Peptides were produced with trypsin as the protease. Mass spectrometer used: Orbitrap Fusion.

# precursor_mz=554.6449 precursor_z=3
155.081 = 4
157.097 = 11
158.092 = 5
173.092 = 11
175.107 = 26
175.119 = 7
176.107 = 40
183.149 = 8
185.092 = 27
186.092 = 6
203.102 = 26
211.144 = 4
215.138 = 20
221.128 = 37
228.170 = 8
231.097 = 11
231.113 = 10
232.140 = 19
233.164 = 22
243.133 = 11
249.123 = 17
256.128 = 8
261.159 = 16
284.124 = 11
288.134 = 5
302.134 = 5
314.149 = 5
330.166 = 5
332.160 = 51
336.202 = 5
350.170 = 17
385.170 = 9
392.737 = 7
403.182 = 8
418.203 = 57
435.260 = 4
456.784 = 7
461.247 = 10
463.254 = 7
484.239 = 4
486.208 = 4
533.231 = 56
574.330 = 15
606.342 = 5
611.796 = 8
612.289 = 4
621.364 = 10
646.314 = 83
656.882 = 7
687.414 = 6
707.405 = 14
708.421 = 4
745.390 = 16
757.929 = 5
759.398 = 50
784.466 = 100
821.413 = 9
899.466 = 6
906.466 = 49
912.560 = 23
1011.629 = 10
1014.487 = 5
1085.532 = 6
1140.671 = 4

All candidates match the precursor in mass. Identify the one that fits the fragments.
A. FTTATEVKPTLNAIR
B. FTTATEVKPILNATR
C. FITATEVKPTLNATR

It is B, FTTATEVKPILNATR.

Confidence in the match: firm
Ion assignments: 158.092 = y1-NH3, 175.119 = y1, 221.128 = a2, 231.113 = b2-H2O, 249.123 = b2, 284.124 = internal-ATE-H2O, 302.134 = internal-ATE, 330.166 = internal-TEV, 332.160 = b3-H2O, 350.170 = b3, 392.737 = y7++, 403.182 = internal-TATE, 456.784 = y8++, 461.247 = y4, 574.330 = y5, 621.364 = y11++, 656.882 = y12++, 687.414 = y6, 707.405 = y13++, 757.929 = y14++, 784.466 = y7, 912.560 = y8, 1011.629 = y9, 1140.671 = y10